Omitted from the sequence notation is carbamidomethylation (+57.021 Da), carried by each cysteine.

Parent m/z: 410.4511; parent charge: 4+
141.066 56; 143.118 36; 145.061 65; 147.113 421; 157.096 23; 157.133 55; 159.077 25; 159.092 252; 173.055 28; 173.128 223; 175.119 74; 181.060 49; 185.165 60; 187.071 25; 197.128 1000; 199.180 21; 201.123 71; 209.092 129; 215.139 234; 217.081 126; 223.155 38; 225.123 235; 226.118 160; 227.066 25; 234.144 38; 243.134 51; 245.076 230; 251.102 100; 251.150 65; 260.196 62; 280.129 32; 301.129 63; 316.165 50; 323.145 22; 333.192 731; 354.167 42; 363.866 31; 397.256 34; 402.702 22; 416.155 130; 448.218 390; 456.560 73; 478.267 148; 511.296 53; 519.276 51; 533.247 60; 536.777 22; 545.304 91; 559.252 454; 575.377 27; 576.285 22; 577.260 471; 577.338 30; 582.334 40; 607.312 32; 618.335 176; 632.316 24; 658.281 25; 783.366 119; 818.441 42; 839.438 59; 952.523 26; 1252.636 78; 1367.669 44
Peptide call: DGVDYHIEQANHLK
Certainty: 0.90
Calculated monoisotopic mass: 1637.7798 Da; Precursor error: -2.7 ppm; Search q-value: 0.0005; Stretches of unproven order: D1-G2, E8-Q9
Peak annotations: 147.113 is y1, 1252.636 is y10, 456.560 is y11 3+, 145.061 is a2, 260.196 is y2, 839.438 is y7, 511.296 is y4, 1367.669 is y11, 582.334 is y5, 397.256 is y3, 363.866 is y9 3+, 173.055 is b2, 952.523 is y8, 536.777 is y9-NH3 2+

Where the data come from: Taxon: Caenorhabditis elegans. Conditions of this sample: material: whole worm lysate, RNA bait pulldown; time: gravid adult; medium: NGM plates with E. coli HB101. Digestion of the proteins employed trypsin. Measured on Q Exactive. The software merged each recognised isotope cluster into one peak at charge 1.